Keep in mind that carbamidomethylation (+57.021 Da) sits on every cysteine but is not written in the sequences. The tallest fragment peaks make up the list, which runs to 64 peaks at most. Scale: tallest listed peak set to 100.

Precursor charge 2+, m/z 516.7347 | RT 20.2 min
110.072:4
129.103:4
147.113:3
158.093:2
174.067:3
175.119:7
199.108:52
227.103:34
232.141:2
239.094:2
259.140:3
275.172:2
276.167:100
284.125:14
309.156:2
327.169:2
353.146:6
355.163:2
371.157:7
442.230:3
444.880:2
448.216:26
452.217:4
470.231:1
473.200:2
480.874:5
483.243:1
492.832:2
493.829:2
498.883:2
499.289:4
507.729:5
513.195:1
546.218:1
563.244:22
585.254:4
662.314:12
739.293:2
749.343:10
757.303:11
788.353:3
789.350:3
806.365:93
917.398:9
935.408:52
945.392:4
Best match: PEGSVDGDTR
Conf.: near certain
Elemental formula: C40H65N13O19; Monoisotopic mass: 1031.4520 Da; Error: +2.8 ppm; Explained intensity: 90%; Bonds covered: 8 of 9; Protein: Plasminogen activator inhibitor 2 (SERPINB2, P05120); Species: Homo sapiens; Precursor neutral mass: 1031.455 Da; Order not fixed by the main ion series: G7-D8
Ion assignments: 158.093: y1-NH3 | 175.119: y1 | 199.108: a2 | 227.103: b2 | 259.140: y2-NH3 | 276.167: y2 | 284.125: b3 | 353.146: b4-H2O | 371.157: b4 | 442.230: a5 | 448.216: y4 | 452.217: b5-H2O | 470.231: b5 | 507.729: parent-H2O++ | 546.218: y5-NH3 | 563.244: y5 | 585.254: b6 | 662.314: y6 | 739.293: b8-H2O | 749.343: y7 | 757.303: b8 | 788.353: y8-H2O | 789.350: y8-H2O isotope | 806.365: y8 | 917.398: y9-H2O | 935.408: y9

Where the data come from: Material from Homo sapiens was analysed. Fragmentation was carried out by HCD.